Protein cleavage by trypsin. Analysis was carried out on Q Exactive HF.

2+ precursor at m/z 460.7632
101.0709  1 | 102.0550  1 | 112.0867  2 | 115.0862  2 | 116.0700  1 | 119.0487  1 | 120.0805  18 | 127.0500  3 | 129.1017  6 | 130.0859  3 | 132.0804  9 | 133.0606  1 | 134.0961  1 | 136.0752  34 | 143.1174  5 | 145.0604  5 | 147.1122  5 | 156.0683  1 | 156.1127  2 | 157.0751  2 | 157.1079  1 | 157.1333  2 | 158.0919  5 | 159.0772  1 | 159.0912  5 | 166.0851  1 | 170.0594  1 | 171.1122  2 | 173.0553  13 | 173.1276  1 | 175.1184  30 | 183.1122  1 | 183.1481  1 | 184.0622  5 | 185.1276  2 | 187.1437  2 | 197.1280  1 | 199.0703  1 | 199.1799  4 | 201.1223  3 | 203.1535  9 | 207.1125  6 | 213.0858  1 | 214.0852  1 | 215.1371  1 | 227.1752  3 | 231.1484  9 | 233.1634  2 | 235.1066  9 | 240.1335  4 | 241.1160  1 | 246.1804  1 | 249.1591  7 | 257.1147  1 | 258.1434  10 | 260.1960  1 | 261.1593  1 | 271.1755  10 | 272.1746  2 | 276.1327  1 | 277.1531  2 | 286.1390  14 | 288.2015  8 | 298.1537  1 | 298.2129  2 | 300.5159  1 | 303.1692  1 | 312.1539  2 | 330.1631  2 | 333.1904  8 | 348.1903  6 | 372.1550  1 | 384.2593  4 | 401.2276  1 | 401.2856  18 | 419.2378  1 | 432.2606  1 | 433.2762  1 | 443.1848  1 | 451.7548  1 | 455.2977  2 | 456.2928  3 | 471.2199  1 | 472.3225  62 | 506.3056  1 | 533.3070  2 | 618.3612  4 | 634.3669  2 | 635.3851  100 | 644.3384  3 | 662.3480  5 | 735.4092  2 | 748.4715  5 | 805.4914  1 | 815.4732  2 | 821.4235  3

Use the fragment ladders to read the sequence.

The neutral mass of the precursor (m/z 460.7632, 2+) is 919.512 Da.

y series (read from the C-terminus; start 19.018, water plus a proton):
y1 175.1184: +156.1006 = R
y2 288.2015: +113.0831 = L/I
y3 401.2856: +113.0841 = L/I
y4 472.3225: +71.0369 = A
y5 635.3851: +163.0626 = Y
y6 748.4715: +113.0864 = L/I
y7 805.4914: +57.0199 = G
MH+ - last y ion: 115.03 = D

b series, reading in from the N-terminus, initial value a proton (1.007):
b2 173.0553: +172.0480 = a gap consistent with D + G
b3 286.1390: +113.0837 = L/I

The match is DGLYALLR (calculated mass 919.513 Da). Caveat: nothing in these steps tells L from I.

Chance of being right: 0.99
Assignments:
y1	175.1184
y2	288.2015
y3	401.2856
y4	472.3225
y5	635.3851
y6	748.4715
y7	805.4914
b2	173.0553
b3	286.1390
y1-18	157.1079
y1-17	158.0919
y2-17	271.1755
y3-17	384.2593
y4-17	455.2977
y5-17	618.3612
a2	145.0604
a3	258.1434
precursor-18^2	451.7548
int GL-28	143.1174
int AL-28	157.1333
int GL	171.1122
int AL	185.1276
int LL-28	199.1799
int YA-28	207.1125
int LL	227.1752
int YA	235.1066
int LY-28	249.1591
int LY	277.1531
int ALL	298.2129
int LYA	348.1903
imm(R-17)	112.0867
imm(Y)	136.0752